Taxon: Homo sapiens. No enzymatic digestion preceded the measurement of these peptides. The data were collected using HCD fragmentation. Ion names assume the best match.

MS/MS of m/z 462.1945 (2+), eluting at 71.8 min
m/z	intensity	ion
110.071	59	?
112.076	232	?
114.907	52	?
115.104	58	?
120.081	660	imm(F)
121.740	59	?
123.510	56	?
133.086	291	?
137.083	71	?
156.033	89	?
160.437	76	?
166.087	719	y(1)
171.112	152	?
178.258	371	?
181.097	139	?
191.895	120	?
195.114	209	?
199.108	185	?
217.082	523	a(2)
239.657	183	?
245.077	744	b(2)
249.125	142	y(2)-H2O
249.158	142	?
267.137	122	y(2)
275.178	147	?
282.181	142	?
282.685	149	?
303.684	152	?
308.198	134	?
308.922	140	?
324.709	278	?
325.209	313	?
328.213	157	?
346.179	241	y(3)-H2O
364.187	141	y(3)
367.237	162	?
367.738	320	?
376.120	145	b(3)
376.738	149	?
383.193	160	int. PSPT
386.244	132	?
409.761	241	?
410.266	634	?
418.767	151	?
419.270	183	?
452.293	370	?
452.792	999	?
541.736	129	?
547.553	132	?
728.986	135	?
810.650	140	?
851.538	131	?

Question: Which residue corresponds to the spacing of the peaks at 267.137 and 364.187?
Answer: A gap of 97.050 fits proline (P), residue mass 97.053.

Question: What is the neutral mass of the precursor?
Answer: From (m/z − 1.00728) × 2 we get 922.374 Da.

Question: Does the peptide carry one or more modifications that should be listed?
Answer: No reportable modification.

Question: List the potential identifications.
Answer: DEMPSPTF
Reliability: confident

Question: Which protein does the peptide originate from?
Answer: Apolipoprotein C-II (APOC2, P02655), residues 29 to 36.

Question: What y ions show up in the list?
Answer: y1, y2 and y3.

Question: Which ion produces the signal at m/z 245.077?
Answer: You are looking at b(2) at m/z 245.077, which corresponds to the first 2 residues (DE), charge 1+.